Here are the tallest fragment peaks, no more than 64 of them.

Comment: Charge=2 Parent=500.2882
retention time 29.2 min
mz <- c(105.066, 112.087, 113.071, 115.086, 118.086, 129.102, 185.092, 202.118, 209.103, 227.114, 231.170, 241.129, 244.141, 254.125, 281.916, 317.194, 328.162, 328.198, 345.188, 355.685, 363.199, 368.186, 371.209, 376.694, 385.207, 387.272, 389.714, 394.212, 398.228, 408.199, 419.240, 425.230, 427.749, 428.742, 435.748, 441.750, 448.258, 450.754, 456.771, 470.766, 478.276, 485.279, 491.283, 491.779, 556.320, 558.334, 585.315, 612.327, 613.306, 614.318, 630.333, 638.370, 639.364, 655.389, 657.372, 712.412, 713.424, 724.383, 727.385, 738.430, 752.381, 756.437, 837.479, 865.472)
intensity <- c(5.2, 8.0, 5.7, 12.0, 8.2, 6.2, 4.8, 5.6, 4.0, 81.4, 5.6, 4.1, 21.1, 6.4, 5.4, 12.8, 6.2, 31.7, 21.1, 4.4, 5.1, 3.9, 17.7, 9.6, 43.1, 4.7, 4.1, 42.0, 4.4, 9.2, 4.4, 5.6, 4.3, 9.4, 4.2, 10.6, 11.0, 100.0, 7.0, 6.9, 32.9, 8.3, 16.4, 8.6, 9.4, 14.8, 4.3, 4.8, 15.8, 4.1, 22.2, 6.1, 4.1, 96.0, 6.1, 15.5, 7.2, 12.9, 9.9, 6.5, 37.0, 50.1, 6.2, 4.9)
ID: SRTPGNRIV
Estimated confidence: confident, 99%
Other contenders: none close
Chemical formula: C41H74N16O13; Mass error: -0.3 ppm; Explained intensity: 55%; Bonds covered: 7 of 8; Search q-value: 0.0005; Species: Homo sapiens; Observed mass: 998.562 Da; Stretches of unproven order: G5-N6
Matched peaks:
mz,ion
655.389,y6
227.114,b2-NH3
756.437,y7
385.207,b7++
752.381,b7-NH3
328.198,y6++
345.188,b3
244.141,b2
491.283,precursor-H2O++
613.306,b6
558.334,y5
317.194,a3
448.258,y8-NH3++
441.750,b8++
376.694,b7-NH3++
491.779,precursor-NH3++
118.086,y1
112.087,imm R-NH3
456.771,y8++
738.430,y7-H2O
328.162,b3-NH3
231.170,y2
865.472,b8-NH3
387.272,y3
241.129,b5-H2O++

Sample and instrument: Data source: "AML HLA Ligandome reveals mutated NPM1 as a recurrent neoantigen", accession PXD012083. Species sampled: Homo sapiens. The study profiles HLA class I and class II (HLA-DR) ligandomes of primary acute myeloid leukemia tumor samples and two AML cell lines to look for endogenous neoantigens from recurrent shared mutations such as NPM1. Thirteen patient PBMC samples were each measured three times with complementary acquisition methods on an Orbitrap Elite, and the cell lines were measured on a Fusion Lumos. Conditions of this sample: material: peripheral blood mononuclear cells; clinical group: acute myeloid leukemia; extract: HLA-bound peptides (immunoprecipitation). There was no protease digestion in this experiment. Fragmentation method: HCD.